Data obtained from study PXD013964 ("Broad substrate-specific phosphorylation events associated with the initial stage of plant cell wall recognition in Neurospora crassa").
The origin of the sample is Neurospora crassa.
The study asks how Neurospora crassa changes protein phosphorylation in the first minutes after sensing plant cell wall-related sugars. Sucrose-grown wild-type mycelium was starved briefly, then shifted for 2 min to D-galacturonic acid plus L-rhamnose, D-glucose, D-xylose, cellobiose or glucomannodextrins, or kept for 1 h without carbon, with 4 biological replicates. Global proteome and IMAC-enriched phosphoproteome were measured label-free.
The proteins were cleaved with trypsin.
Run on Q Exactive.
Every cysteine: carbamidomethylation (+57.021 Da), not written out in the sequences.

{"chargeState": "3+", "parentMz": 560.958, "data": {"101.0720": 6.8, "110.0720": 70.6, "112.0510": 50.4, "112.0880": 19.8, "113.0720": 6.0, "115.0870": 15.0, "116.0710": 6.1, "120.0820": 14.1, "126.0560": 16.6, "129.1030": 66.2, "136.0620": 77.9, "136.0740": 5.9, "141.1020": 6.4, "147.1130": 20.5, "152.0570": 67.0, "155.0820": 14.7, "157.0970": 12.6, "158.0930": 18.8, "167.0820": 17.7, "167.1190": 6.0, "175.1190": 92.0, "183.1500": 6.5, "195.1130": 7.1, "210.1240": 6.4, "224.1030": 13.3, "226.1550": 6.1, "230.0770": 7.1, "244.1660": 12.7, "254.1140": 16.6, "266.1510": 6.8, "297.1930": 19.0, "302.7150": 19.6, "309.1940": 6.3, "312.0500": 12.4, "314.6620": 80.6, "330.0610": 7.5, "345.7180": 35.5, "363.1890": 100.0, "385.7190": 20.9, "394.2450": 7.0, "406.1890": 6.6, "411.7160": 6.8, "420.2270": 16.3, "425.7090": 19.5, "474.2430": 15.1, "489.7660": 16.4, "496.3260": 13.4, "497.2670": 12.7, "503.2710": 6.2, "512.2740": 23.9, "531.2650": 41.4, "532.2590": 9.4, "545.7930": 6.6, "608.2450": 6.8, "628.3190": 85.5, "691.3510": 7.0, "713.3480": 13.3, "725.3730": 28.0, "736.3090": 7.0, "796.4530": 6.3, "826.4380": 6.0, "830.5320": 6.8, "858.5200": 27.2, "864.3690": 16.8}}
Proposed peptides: {"KKAS[+79.9663]VPPPAPPGGGGGAR": "99%"}
PTMs: phosphorylation on S4; Monoisotopic mass: 1679.8509 Da; Intensity explained: 50%; Cleavages seen: 7 of 17; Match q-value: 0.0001; Protein: Mito ribosomal protein L18 (NCU07505, Q7SG37); Position in protein: 462-479; Order not fixed by the main ion series: A3-P6, P7-A9, G13-A17
Fragment annotation: 363.19 is y9(2+); 175.12 is y1; 628.32 is y8; 314.66 is y8(2+); 129.10 is b2(2+); 531.27 is y7; 345.72 is b7-98(2+); 725.37 is y9; 858.52 is b9-98; 112.09 is immonium R-17; 297.19 is b6-98(2+); 158.09 is y1-17; 420.23 is PAPPG internal; 474.24 is y6; 155.08 is PG internal; 496.33 is b5-98; 195.11 is PP internal; 691.35 is b6; 394.25 is b8-98(2+); 266.15 is PPA internal; 167.12 is PP-28 internal